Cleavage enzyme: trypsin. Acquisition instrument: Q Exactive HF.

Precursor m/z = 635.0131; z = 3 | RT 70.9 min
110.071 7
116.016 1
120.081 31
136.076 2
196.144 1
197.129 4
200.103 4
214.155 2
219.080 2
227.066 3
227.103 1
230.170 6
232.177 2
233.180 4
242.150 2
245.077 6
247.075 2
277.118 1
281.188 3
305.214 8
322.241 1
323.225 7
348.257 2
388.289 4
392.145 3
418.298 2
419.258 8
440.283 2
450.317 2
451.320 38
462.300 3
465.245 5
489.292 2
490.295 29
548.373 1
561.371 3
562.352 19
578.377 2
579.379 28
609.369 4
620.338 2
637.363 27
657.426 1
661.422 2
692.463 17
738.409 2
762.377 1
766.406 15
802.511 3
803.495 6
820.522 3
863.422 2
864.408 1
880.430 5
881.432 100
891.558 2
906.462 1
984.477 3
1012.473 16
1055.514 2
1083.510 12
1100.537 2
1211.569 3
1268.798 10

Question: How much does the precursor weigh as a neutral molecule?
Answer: 1902.017 Da, obtained as 3 × (m/z − 1.00728).

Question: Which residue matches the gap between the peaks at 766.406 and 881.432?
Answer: A residue mass of 115.027, that of aspartate (D), matches the observed gap of 115.026.

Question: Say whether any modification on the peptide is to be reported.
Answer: Yes; a TMTpro tag on the N-terminus and a TMTpro tag on K11.

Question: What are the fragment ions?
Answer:
m/z 451.320: y1 +K[TMTpro]
m/z 579.379: y2 +Q
m/z 692.463: y3 +L
m/z 820.522: y4 +Q
m/z 891.558: y5 +A
m/z 419.258: b1 +[TMTpro]-N
m/z 490.295: b2 +A
m/z 637.363: b3 +F
m/z 766.406: b4 +E
m/z 881.432: b5 +D
m/z 1012.473: b6 +M
m/z 1083.510: b7 +A
m/z 1211.569: b8 +Q
m/z 561.371: y2-H2O
m/z 562.352: y2-NH3
m/z 802.511: y4-H2O
m/z 803.495: y4-NH3
m/z 620.338: b3-NH3
m/z 863.422: b5-H2O
m/z 864.408: b5-NH3
m/z 462.300: a2
m/z 609.369: a3
m/z 738.409: a4
m/z 984.477: a6
m/z 1055.514: a7
m/z 200.103: internal AQ
m/z 214.155: internal QL-CO
m/z 219.080: internal DM-CO
m/z 227.066: internal ED-H2O
m/z 242.150: internal QL
m/z 245.077: internal ED
m/z 247.075: internal DM
m/z 277.118: internal FE
m/z 392.145: internal FED
m/z 120.081: F immonium
m/z 305.214: whole tag

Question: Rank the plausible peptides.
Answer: [TMTpro]-NAFEDMAQLQK[TMTpro] (firm)

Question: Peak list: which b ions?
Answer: b1, b2, b3, b4, b5, b6, b7 and b8.

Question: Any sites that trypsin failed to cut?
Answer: It has none.

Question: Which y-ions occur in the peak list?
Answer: y1, y2, y3, y4 and y5.